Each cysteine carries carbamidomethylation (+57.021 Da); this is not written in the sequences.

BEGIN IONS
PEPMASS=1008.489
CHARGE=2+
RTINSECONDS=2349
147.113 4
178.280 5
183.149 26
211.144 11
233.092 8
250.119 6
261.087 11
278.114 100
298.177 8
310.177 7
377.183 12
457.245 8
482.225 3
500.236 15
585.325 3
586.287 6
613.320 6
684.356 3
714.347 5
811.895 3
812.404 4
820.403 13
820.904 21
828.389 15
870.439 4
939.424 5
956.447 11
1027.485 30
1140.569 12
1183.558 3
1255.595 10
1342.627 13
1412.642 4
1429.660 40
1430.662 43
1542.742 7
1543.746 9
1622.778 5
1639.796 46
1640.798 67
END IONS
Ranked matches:
  YNVPISSDIAQNQEFYK	confident
Mods: none
Share of listed intensity explained: 95%
Bonds covered: 15 of 16
Neutral mass: 2014.963 Da
Residues the ladder does not order: Y1-N2
Peak identities: y1 147.113 | y2 310.177 | y3 457.245 | y4 586.287 | y5 714.347 | y6 828.389 | y7 956.447 | y8 1027.485 | y9 1140.569 | y10 1255.595 | y11 1342.627 | y12 1429.660 | y13 1542.742 | y14 1639.796 | y14^2+ 820.403 | b2 278.114 | b3 377.183 | y7-NH3 939.424 | y12-NH3 1412.642 | y14-NH3 1622.778 | y14-NH3^2+ 811.895 | b2-NH3 261.087 | a2 250.119 | PI-CO internal 183.149 | PI internal 211.144 | PIS internal 298.177 | PISSD internal 500.236 | PISSDI internal 613.320 | y14-NH3^2+ iso1 812.404 | y14^2+ iso1 820.904 | y12 iso1 1430.662 | y13 iso1 1543.746 | y14 iso1 1640.798

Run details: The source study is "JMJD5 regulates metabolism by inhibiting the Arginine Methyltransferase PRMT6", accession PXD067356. Organisms in this study: Homo sapiens and Mus musculus. Sample conditions: genotype: JMJD5 wild type. Digestion: trypsin. Spectra were acquired by HCD fragmentation; the instrument was Orbitrap Fusion Lumos.